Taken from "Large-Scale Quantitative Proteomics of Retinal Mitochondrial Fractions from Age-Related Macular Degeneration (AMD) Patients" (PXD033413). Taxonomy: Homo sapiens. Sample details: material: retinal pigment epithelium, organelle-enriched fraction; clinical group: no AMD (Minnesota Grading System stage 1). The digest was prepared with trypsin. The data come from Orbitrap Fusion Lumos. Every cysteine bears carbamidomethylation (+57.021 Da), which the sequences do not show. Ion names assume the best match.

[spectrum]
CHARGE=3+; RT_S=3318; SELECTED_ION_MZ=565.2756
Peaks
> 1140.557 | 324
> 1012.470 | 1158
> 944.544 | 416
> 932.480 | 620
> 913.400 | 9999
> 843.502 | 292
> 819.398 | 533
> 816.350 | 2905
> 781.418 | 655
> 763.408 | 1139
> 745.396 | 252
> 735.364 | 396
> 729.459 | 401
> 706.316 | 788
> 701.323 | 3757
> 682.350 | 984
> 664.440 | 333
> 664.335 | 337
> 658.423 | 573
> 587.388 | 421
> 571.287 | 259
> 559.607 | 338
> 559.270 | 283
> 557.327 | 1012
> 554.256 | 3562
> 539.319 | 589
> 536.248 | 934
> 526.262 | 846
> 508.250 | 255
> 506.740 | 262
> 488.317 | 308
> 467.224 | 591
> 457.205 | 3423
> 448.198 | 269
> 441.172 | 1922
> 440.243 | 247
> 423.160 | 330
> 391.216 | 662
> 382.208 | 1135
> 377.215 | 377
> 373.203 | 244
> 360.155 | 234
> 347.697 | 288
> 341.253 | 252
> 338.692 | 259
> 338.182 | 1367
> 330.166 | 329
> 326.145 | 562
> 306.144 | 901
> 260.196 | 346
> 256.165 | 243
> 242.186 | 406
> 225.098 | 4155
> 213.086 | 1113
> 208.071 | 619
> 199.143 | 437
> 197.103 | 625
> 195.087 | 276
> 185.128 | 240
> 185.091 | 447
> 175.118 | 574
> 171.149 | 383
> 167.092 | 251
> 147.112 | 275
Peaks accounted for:
- y1 +R, 175.118
- y2 +Y, 338.182
- y3 +E, 467.224
- y5 +FS, 701.323
- y6 +D, 816.350
- y7 +P, 913.400
- y7^2+, 457.205
- y8 +V, 1012.470
- y8^2+, 506.740
- y12^2+, 735.364
- b2 +SH, 225.098
- b3 +T, 326.145
- b4 +D, 441.172
- b5 +I, 554.256
- b6 +K, 682.350
- b7 +V, 781.418
- b7^2+, 391.216
- b10 +PDF, 1140.557
- y7-18^2+, 448.198
- b4-18, 423.160
- b5-18, 536.248
- b6-18, 664.335
- b7-18, 763.408
- b7-18^2+, 382.208
- a2, 197.103
- a5, 526.262
- parent-18^3+, 559.270
- internal PD-28, 185.091
- internal PD, 213.086
- internal IK, 242.186
- internal TDI, 330.166
- internal IKV, 341.253
- internal PDF, 360.155
- parent-18^3+ isotope, 559.607
Candidate peptides:
1) SHTDIKVPDFSEYR 99%
Formula: C75H112N20O25 | Monoisotopic mass: 1692.8107 Da | Explained intensity: 79% | Bond coverage: 12 of 13 | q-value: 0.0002 | Neutral mass: 1692.805 Da | Specificity: one end was not made by the enzyme | Order not fixed by the main ion series: S1-H2